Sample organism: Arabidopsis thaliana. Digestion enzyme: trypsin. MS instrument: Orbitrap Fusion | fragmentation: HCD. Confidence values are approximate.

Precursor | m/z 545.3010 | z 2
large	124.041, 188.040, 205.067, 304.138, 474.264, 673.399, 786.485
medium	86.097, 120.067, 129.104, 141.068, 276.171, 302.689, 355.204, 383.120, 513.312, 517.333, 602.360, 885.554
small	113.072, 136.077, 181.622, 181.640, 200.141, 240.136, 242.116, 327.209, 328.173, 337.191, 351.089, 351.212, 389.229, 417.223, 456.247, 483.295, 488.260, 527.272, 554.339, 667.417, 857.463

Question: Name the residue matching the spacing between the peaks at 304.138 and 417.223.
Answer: Observed difference: 113.085. Matching residue: leucine or isoleucine (L/I). Residue mass: 113.084.

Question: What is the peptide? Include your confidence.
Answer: GM[Oxidation]VLAKPGSIT, very high, 99%

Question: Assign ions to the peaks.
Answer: L/I immonium 86.097; y1 120.067; b2-CH4SO 141.068; int(AK) 200.141; b2 205.067; b3-CH4SO 240.136; int(PGS) 242.116; b3 304.138; int(PGSI) 355.204; a4 389.229; b4 417.223; y5-H2O 456.247; y5 474.264; b5 488.260; precursor-CH4SO^2 513.312; y6 602.360; y7 673.399; y8 786.485; b9 857.463; y9 885.554